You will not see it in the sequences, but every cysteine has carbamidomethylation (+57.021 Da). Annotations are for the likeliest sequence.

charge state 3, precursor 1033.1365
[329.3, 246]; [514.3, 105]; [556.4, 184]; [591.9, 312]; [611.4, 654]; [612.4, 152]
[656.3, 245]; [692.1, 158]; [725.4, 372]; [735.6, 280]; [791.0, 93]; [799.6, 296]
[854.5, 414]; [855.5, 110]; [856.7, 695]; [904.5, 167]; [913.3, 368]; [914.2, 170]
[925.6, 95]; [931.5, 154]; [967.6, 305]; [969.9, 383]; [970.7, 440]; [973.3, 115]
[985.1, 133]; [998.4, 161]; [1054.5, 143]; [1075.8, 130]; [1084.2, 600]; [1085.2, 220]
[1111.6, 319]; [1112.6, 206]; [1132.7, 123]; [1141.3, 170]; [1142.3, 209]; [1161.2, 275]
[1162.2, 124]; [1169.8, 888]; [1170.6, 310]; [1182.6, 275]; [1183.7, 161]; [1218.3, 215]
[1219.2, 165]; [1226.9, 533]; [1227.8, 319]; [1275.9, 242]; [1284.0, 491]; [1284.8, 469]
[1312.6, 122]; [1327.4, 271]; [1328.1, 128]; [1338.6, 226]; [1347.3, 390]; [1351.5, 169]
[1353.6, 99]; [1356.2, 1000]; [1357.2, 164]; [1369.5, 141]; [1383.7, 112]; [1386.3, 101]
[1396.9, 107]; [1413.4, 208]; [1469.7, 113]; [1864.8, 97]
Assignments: 329.3 -> y3+ +PGR | 514.3 -> y5+ +GK | 611.4 -> y6+ +P | 725.4 -> y7+ +N | 854.5 -> y8+ +E | 967.6 -> y9+ +I | 1054.5 -> y10+ +S | 1111.6 -> y11+ +G | 556.4 -> y11++ | 1182.6 -> y12+ +A | 591.9 -> y12++ | 656.3 -> y13++ +E | 692.1 -> y14++ +A | 1469.7 -> y15+ +S | 735.6 -> y15++ | 799.6 -> y16++ +Q | 856.7 -> y17++ +N | 913.3 -> y18++ +L | 969.9 -> y19++ +N | 1084.2 -> y21++ +NN | 1141.3 -> y22++ +N | 1169.8 -> y23++ +G | 1226.9 -> y24++ +N(deam) | 1328.1 -> y26++ +SN | 1356.2 -> y27++ +G | 1413.4 -> y28++ +N | 931.5 -> b11+ | 1218.3 -> y24-H2O++ | 1347.3 -> y27-H2O++ | 1369.5 -> b15-NH3+ | 1284.0 -> y25++ or b27-H2O++ | 612.4 -> y6+ isotope | 855.5 -> y8+ isotope | 1112.6 -> y11+ isotope | 1183.7 -> y12+ isotope
What it could be:
1. AGGSNGSNN(deam)GNNNNLNQSAEAGSIENPGKPGR, probability 0.60
2. AGGSNGSNNGN(deam)NNNLNQSAEAGSIENPGKPGR, probability 0.20
3. AGGSNGSN(deam)NGNNNNLNQSAEAGSIENPGKPGR, probability 0.05
4. another sequence or form, probability 0.15
The peaks do not settle the modification site.
Protein's organism: Drosophila melanogaster; Precursor neutral mass: 3096.388 Da

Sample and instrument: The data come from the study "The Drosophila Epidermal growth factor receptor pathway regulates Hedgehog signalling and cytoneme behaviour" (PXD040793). The sample derives from Drosophila melanogaster. Sample details: material: whole larvae; genotype: act-Gal4, Gal80ts > UAS-Ihog-RFP; treatment: RFP-Trap pull-down of Ihog-RFP; time: 18 h transgene expression; extract: RFP-Trap immunoprecipitate. Enzymatic digestion was performed using trypsin. Instrument = LTQ Orbitrap Velos; fragmentation = CID. The fragment scans are low resolution (about ±0.5 m/z).